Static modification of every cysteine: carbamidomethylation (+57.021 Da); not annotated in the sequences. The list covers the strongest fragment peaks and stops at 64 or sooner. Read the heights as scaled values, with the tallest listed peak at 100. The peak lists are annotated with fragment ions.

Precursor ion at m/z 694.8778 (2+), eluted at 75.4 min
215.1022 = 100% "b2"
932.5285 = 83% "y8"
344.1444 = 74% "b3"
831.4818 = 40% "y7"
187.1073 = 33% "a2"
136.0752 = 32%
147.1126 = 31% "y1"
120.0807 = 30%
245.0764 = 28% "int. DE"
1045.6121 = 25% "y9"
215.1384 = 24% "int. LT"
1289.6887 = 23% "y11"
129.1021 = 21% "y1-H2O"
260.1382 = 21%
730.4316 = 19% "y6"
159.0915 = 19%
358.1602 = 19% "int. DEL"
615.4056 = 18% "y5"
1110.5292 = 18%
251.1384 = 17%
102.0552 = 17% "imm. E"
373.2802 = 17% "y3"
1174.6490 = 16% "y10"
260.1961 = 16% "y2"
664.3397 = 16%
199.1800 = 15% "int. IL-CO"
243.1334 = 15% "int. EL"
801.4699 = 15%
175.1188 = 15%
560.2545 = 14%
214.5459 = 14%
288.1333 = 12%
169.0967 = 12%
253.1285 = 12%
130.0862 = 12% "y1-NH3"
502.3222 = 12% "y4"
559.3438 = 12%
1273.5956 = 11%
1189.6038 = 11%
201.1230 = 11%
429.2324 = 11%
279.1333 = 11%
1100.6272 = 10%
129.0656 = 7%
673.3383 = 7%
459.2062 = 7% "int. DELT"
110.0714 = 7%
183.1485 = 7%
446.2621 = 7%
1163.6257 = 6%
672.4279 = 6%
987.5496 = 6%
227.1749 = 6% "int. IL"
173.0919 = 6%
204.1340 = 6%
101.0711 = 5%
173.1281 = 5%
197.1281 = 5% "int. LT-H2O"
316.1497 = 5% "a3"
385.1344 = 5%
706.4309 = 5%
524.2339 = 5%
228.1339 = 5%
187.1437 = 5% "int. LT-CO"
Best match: VDELTTDLEILK, 99%
Molecular formula: C61H105N13O23; Monoisotopic mass: 1387.7446 Da; Bond coverage: 11 of 11; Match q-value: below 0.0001; Protein match: Dynactin subunit 1 (Dctn1, O08788); Position in protein: 332-343; Species: Mus musculus

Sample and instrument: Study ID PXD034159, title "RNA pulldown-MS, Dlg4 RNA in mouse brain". Taxon: Mus musculus. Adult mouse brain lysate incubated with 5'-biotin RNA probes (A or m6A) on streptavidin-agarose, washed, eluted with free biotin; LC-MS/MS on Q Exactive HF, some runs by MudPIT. Recorded for this sample: material: brain lysate; extract: RNA pulldown eluate (biotin elution). Proteins were digested with trypsin. Recorded on Q Exactive HF.